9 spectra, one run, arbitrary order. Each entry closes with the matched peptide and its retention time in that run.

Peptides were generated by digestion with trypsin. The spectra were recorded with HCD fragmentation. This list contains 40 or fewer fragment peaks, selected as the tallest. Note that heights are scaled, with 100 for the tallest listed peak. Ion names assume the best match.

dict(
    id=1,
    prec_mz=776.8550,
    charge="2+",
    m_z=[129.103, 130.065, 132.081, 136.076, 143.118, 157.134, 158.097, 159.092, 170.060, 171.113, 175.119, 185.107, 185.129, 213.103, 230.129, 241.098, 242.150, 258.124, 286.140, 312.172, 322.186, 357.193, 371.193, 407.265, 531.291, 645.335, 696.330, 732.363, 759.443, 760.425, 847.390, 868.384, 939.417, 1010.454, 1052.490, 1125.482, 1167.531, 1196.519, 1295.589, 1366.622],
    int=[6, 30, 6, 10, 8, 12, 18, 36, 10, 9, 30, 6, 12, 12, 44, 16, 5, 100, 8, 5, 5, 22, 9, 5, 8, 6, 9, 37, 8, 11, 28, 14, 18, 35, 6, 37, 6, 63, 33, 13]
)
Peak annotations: y1 at 175.119, y5 at 531.291, y6 at 645.335, y7 at 732.363, y8 at 847.390, y9 at 1010.454, y10 at 1125.482, y11 at 1196.519, y12 at 1295.589, y13 at 1366.622, b2 at 258.124, b3 at 357.193, a2 at 230.129, internal AV-CO at 143.118, internal AV at 171.113, internal AVA at 242.150, internal VAD at 286.140, imm(Y) at 136.076, imm(W) at 159.092
Proposed sequence: WAVADYDSNGALDR
Chance of being right: 0.99
Likely interfering peptide: ALEADIAGDTSGEFR (2+, m/z 776.37): b2 at 185.129, y2 at 322.186, y6 at 696.330, y8 at 868.384, y9 at 939.417, y11 at 1167.531
Elution time: 44.7 minutes

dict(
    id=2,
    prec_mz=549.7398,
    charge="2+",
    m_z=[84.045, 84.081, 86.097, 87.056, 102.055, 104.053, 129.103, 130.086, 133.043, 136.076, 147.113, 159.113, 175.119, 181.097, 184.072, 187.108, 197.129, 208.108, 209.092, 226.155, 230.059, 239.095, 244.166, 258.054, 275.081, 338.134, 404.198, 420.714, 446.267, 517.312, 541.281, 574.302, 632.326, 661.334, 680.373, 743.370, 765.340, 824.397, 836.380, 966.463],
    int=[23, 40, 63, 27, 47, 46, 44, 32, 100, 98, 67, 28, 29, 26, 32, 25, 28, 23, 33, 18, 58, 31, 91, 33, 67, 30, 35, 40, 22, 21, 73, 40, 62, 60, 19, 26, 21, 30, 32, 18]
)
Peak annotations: y1 at 147.113, y2 at 244.166, y3 at 404.198, y5 at 574.302, y6 at 661.334, y7 at 824.397, b2 at 275.081, y1-H2O at 129.103, y1-NH3 at 130.086, y2-H2O at 226.155, b2-NH3 at 258.054, a1 at 133.043, imm(K-NH3) at 84.081, imm(L/I) at 86.097, imm(N) at 87.056, imm(Y) at 136.076
Proposed sequence: C(cam)NYSGLC(cam)PK
Chance of being right: 0.99
Elution time: 19.4 minutes

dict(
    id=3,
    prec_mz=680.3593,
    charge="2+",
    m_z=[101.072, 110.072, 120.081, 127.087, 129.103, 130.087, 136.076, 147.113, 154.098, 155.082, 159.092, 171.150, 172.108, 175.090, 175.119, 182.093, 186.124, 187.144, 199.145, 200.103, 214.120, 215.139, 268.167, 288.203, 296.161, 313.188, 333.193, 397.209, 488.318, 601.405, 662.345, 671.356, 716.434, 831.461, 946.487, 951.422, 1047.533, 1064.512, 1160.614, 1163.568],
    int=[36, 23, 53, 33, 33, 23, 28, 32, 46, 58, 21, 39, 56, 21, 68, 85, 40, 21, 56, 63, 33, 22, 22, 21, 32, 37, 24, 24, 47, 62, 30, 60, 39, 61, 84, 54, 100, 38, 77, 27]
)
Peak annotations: y1 at 175.119, y2 at 288.203, y4 at 488.318, y5 at 601.405, y6 at 716.434, y7 at 831.461, y8 at 946.487, y9 at 1047.533, y10 at 1160.614, b2 at 200.103, b3 at 313.188, b2-H2O at 182.093, b3-NH3 at 296.161, b4-NH3 at 397.209, a1 at 101.072, a2 at 172.108, precursor-H2O++ at 671.356, internal LT-CO at 187.144, internal LT at 215.139
Proposed sequence: QALTDDDITVIR
Chance of being right: 0.99
Elution time: 41.5 minutes

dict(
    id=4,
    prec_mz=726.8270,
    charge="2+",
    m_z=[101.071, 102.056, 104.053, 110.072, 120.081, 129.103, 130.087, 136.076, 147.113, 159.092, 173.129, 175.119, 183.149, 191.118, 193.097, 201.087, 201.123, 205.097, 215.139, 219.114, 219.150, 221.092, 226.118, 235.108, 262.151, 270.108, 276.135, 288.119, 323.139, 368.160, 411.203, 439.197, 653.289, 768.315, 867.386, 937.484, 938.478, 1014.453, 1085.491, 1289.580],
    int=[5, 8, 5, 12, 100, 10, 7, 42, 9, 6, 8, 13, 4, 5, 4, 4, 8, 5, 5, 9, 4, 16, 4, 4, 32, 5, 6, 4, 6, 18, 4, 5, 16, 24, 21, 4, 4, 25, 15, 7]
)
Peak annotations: y1 at 175.119, y2 at 262.151, y5 at 653.289, y6 at 768.315, y7 at 867.386, y8 at 1014.453, y9 at 1085.491, y11 at 1289.580, b2 at 221.092, b3 at 368.160, b4 at 439.197, a2 at 193.097, a4 at 411.203, internal FA-CO at 191.118, internal GF at 205.097, internal FA at 219.114, internal GFA at 276.135, imm(E) at 102.056, imm(F) at 120.081, imm(Y) at 136.076
Proposed sequence: YGFAFVDFEDSR
Chance of being right: 0.99
Elution time: 67.2 minutes

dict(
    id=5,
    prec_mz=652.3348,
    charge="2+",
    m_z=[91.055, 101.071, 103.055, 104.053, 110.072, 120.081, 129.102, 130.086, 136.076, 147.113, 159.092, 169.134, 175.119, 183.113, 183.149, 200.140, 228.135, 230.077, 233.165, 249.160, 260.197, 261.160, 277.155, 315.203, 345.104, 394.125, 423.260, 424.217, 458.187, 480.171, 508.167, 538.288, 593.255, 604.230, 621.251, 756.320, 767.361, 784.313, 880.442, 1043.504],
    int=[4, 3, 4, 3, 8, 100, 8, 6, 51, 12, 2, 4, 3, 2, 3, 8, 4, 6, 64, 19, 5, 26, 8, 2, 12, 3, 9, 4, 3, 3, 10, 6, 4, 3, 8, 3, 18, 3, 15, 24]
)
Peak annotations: y1 at 147.113, y2 at 260.197, y3 at 423.260, y4 at 538.288, y6 at 767.361, y7 at 880.442, y8 at 1043.504, b2 at 261.160, y1-H2O at 129.102, y1-NH3 at 130.086, a2 at 233.165, internal IN-CO at 200.140, internal IN at 228.135, internal ND at 230.077, internal LY-CO at 249.160, internal LY at 277.155, internal NDD at 345.104, internal DDY at 394.125, internal INDD at 458.187, internal NDDY at 508.167, imm(F) at 120.081, imm(Y) at 136.076
Proposed sequence: FLYINDDYIK
Chance of being right: 0.99
Elution time: 54.8 minutes

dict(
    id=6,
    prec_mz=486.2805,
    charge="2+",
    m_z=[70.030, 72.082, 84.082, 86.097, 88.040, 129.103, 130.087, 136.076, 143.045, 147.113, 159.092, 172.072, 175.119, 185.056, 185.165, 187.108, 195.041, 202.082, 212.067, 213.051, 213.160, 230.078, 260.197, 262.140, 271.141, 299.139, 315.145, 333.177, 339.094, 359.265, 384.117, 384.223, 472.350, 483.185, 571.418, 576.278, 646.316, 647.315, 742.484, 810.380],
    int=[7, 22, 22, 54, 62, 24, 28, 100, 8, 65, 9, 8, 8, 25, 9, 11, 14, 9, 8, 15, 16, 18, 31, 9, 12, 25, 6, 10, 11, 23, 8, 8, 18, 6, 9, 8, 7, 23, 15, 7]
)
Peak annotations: y1 at 147.113, y2 at 260.197, y3 at 359.265, y4 at 472.350, y5 at 571.418, y7 at 742.484, b2 at 230.078, y1-H2O at 129.103, y1-NH3 at 130.087, b2-H2O at 212.067, b2-NH3 at 213.051, b4-NH3 at 384.117, b5-NH3 at 483.185, a1 at 88.040, a2 at 202.082, internal NG at 172.072, internal VI-CO at 185.165, internal VI at 213.160, internal GNV at 271.141, internal GNVI at 384.223, imm(V) at 72.082, imm(K-NH3) at 84.082, imm(L/I) at 86.097
Proposed sequence: DNGNVIVIK
Chance of being right: 0.99
Likely interfering peptide: YYAGWADK (2+, m/z 487.23): y2 at 262.140, y3 at 333.177, y5 at 576.278, y6 at 647.315, y7 at 810.380
Elution time: 27.1 minutes

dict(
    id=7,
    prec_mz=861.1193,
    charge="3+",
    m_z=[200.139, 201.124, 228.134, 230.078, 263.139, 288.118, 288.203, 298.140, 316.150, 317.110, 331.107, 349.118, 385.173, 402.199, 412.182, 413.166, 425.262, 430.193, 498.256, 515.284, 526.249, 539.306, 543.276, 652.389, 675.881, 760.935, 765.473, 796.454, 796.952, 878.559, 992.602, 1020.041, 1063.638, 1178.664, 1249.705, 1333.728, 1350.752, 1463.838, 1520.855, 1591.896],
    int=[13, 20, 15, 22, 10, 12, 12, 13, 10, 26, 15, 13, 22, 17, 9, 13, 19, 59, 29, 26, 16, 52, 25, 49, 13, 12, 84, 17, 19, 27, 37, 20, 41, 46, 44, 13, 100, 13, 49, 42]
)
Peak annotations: y2 at 288.203, y3 at 425.262, y4 at 539.306, y5 at 652.389, y6 at 765.473, y7 at 878.559, y8 at 992.602, y9 at 1063.638, y10 at 1178.664, y11 at 1249.705, y12 at 1350.752, y12++ at 675.881, y13 at 1463.838, y14 at 1520.855, y14++ at 760.935, y15 at 1591.896, y15++ at 796.454, y19++ at 1020.041, b2 at 201.124, b3 at 316.150, b4 at 430.193, b5 at 543.276, y12-NH3 at 1333.728, b3-H2O at 298.140, b4-H2O at 412.182, b4-NH3 at 413.166, b5-NH3 at 526.249, a4 at 402.199, a5 at 515.284, internal NI-CO at 200.139, internal NI at 228.134, internal DN at 230.078, internal TAD at 288.118, internal SDN at 317.110, internal SC(cam)T-H2O at 331.107, internal SC(cam)T at 349.118, y15++ M+1 at 796.952
Proposed sequence: LSDNISC(cam)TVAGITADANILINHLR
Chance of being right: 0.99
Elution time: 93.2 minutes

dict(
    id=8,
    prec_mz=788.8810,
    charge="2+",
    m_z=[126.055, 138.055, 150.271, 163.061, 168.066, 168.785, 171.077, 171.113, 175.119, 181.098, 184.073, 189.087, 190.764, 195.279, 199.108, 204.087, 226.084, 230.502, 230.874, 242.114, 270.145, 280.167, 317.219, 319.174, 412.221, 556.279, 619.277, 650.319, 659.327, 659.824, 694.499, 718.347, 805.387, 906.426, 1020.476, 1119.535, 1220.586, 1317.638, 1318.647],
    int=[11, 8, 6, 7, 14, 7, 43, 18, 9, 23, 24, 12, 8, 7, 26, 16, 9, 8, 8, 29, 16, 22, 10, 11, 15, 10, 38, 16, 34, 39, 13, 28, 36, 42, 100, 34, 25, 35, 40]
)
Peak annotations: y1 at 175.119, y3 at 319.174, y6 at 619.277, y7 at 718.347, y8 at 805.387, y9 at 906.426, y10 at 1020.476, y11 at 1119.535, y12 at 1220.586, y13 at 1317.638, y13++ at 659.327, b2 at 189.087, y13-H2O++ at 650.319, b2-H2O at 171.077, b3-H2O at 242.114, internal PT-CO at 171.113, internal PT-H2O at 181.098, internal PT at 199.108, internal TAP at 270.145, internal PTVN at 412.221, y13++ M+1 at 659.824, y13 M+1 at 1318.647
Proposed sequence: STAPTVNTSVGNESGR
Chance of being right: 0.99
Elution time: 18.3 minutes

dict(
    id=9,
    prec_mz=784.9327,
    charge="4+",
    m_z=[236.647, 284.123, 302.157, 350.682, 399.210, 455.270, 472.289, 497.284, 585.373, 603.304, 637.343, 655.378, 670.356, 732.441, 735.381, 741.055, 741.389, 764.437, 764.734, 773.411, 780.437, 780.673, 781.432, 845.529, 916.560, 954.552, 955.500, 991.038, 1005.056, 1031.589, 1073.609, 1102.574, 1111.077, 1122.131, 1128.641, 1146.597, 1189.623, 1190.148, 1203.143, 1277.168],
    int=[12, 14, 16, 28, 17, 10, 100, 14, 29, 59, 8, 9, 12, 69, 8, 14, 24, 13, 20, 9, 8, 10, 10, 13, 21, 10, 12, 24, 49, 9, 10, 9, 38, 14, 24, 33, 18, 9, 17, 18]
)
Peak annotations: y4 at 472.289, y4++ at 236.647, y5 at 585.373, y6 at 732.441, y7 at 845.529, y8 at 916.560, y9 at 1031.589, y10 at 1128.641, y16++ at 954.552, y18++ at 1073.609, y19++ at 1122.131, b4 at 603.304, b4++ at 302.157, b5++ at 350.682, b6++ at 399.210, b15++ at 955.500, b15+++ at 637.343, b16+++ at 670.356, b18++ at 1111.077, b18+++ at 741.055, b19++ at 1146.597, b19+++ at 764.734, b20++ at 1203.143, b18-NH3++ at 1102.574, precursor-H2O++++ at 780.437, precursor-NH3++++ at 780.673, internal PDA at 284.123, b18+++ M+1 at 741.389
Proposed sequence: (ac)-AWFRPPPPHTQLRPWVPDAIFIPISR
Chance of being right: 0.99
Elution time: 78.8 minutes